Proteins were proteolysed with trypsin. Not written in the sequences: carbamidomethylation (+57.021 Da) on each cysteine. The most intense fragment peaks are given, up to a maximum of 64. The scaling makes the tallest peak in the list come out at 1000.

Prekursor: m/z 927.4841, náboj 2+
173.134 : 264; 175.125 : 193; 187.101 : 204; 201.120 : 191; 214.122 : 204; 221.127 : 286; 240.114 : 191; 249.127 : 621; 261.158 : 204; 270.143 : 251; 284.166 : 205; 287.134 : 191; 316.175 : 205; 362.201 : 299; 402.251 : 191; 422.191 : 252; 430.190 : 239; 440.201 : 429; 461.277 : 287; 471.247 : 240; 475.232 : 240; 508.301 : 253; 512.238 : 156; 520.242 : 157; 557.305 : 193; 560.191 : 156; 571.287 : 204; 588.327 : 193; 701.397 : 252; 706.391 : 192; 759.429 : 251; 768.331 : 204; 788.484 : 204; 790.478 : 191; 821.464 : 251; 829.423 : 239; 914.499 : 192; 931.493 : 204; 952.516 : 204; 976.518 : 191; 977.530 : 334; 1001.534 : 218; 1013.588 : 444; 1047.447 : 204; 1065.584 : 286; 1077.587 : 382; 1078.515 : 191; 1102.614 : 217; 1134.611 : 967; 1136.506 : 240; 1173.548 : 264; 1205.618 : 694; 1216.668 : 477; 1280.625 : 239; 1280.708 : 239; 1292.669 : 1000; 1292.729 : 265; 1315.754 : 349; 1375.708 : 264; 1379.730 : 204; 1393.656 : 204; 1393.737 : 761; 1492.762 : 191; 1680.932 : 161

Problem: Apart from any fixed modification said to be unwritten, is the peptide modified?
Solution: None.

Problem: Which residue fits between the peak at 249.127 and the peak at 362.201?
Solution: The difference is 113.074, which corresponds to leucine or isoleucine (L/I), residue mass 113.084.

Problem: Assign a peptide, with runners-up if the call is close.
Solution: TFLVTSAGTFGAIINADR (highly likely, 90%)

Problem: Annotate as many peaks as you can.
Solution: y13 1292.669, y11 1134.611, y12 1205.618, b2 249.127, y10 1077.587, b3 362.201, b4 461.277, a2 221.127, y14-H2O 1375.708, y6 701.397, y4 475.232, y5-NH3 571.287, b14 1379.730, y9 976.518, y15 1492.762

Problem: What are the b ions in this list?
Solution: b2, b3, b4 and b14.

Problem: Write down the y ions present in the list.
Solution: y4, y6, y9, y10, y11, y12, y13 and y15.

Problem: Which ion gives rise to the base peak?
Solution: m/z 1292.669 is identified as y13, representing the last 13 residues (SAGTFGAIINADR), charge 1+.